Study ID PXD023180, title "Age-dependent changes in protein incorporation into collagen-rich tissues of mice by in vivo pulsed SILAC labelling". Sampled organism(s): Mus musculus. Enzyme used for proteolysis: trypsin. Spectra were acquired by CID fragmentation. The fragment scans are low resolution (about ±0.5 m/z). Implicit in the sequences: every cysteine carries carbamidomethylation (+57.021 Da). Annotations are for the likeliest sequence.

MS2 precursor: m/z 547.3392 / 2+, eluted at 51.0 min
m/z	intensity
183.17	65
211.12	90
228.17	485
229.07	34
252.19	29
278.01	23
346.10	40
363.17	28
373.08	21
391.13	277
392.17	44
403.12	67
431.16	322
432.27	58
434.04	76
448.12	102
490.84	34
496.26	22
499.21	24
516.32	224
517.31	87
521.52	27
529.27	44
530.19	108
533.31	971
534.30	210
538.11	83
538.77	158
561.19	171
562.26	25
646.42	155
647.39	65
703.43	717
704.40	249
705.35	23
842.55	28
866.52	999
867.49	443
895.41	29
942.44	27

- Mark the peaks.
  211.12 = b2-17 | 228.17 = b2 | 252.19 = y2 | 363.17 = a3 | 373.08 = b3-18 | 391.13 = b3 | 392.17 = b3 M+1 | 431.16 = b4-17 | 432.27 = b4-17 M+1 | 448.12 = b4 | 490.84 = y9(2+) | 516.32 = y5-17 | 517.31 = y5-17 M+1 | 533.31 = y5 | 534.30 = y5 M+1 | 538.11 = prec-18(2+) | 561.19 = b5 | 562.26 = b5 M+1 | 646.42 = y6 | 647.39 = y6 M+1 | 703.43 = y7 | 704.40 = y7 M+1 | 842.55 = b8 | 866.52 = y8 | 867.49 = y8 M+1

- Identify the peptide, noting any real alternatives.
  LNYGIPAIVK(+6)
Chance of being right: 99%

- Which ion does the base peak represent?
  m/z 866.52 corresponds to y8, i.e. the last 8 residues (YGIPAIVK), charge 1+.

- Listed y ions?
  y2, y5, y6, y7, y8 and y9.